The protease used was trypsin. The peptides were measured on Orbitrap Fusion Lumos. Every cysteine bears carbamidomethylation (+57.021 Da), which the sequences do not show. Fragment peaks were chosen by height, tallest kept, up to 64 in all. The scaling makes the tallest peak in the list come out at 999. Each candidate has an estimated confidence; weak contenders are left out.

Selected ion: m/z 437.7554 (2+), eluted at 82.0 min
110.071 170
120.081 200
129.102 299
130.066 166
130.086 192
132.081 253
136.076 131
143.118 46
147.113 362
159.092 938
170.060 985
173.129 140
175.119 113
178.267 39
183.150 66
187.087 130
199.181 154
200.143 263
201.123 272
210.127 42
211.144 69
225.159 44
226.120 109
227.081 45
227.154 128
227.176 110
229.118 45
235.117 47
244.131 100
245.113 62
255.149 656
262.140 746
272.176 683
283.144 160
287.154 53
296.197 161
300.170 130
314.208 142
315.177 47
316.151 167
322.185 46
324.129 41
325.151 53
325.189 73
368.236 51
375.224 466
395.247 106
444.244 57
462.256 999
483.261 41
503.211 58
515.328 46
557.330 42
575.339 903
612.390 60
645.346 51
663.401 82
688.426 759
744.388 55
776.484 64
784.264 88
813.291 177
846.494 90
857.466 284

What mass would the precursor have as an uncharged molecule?
Applying (m/z − 1.00728) × 2 yields 873.496 Da.

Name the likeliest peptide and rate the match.
WLISLDK
Confidence: almost certain
Other contenders: nothing close

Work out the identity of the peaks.
129.102 = y1-H2O, 130.086 = y1-NH3, 147.113 = y1, 159.092 = imm W, 173.129 = int IS-CO, 199.181 = int LI-CO, 201.123 = int IS, 227.176 = int LI, 229.118 = int LD, 244.131 = y2-H2O, 245.113 = y2-NH3, 262.140 = y2, 272.176 = a2, 296.197 = int LIS-H2O, 300.170 = b2, 314.208 = int LIS, 316.151 = int SLD, 375.224 = y3, 395.247 = b3-H2O, 444.244 = y4-H2O, 462.256 = y4, 557.330 = y5-H2O, 575.339 = y5, 688.426 = y6

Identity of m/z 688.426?
m/z 688.426 is labelled y6, which refers to the last 6 residues (LISLDK), charge 1+.